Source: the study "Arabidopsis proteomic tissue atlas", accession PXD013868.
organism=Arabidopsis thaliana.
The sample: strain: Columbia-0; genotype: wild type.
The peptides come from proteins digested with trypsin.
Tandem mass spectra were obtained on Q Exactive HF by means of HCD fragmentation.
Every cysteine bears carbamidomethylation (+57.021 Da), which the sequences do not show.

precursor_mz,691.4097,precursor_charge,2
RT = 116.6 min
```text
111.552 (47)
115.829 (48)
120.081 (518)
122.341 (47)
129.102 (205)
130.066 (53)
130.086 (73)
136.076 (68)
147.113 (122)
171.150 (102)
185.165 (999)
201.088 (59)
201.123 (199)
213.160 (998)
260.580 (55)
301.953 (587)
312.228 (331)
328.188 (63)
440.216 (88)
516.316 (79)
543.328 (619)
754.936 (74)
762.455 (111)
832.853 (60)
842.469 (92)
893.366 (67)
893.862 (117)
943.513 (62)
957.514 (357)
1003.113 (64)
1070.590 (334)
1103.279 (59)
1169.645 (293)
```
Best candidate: LVVLDDLAPWIK
How sure: confident
Modifications: none
Elemental formula: C67H108N14O17
Monoisotopic mass: 1380.8017 Da
Error: +2.3 ppm
Matched intensity: 64%
Bond coverage: 6 of 11
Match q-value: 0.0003
Neutral mass: 1380.805 Da
Order not shown by the fragments: L1-V2, D6-A8, P9-I11
Annotated peaks: 129.102: y1-H2O, 130.086: y1-NH3, 147.113: y1, 185.165: a2, 213.160: b2, 312.228: b3, 328.188: VLD internal, 543.328: y4, 842.469: y7, 957.514: y8, 1070.590: y9, 1169.645: y10